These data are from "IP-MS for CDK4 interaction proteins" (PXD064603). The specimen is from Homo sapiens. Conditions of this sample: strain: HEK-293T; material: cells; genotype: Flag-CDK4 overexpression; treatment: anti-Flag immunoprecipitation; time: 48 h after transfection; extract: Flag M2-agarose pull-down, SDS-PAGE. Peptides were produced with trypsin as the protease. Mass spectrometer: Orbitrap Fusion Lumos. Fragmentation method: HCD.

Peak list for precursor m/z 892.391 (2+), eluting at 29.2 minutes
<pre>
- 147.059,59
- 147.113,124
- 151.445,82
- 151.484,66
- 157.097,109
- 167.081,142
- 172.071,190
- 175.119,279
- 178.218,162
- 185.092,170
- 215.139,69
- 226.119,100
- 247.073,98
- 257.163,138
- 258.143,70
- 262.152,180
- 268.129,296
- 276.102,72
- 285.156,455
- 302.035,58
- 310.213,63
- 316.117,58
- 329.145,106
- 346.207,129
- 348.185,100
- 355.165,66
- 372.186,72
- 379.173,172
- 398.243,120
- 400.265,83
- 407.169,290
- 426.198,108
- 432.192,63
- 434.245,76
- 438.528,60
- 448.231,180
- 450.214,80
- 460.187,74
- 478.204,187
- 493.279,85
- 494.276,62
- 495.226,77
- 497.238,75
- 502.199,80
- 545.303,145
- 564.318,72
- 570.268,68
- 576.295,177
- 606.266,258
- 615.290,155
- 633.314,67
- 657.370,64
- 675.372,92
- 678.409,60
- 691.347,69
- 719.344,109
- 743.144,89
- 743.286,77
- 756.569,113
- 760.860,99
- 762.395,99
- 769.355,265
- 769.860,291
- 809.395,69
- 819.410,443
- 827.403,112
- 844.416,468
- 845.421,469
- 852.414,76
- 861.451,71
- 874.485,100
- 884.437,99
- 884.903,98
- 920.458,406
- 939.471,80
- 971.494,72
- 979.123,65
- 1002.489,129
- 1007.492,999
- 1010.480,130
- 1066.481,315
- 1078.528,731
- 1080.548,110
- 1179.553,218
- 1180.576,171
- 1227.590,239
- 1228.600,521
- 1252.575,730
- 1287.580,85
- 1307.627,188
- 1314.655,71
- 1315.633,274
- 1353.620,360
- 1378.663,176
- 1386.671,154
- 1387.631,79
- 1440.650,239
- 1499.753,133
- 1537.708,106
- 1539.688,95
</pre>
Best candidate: MDPSTC(pam)ASTGSVQWSR
Probability: 0.90
Theoretical neutral mass: 1782.7665 Da; Matched intensity: 33%; Bonds covered: 12 of 15; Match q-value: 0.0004; Source protein: Disintegrin and metalloproteinase domain-containing protein 10 (ADAM10, O14672); Protein's organism: Homo sapiens; Neutral mass: 1782.767 Da
Marked peaks: {"175.119": "y1", "247.073": "b2", "262.152": "y2", "372.186": "int(GSVQ)", "448.231": "y3", "460.187": "int(PSTC(pam))", "762.395": "y6", "769.355": "y14^2", "769.860": "y14^2 M+1", "819.410": "y7", "920.458": "y8", "1007.492": "y9", "1078.528": "y10", "1252.575": "y11", "1353.620": "y12", "1440.650": "y13", "1537.708": "y14"}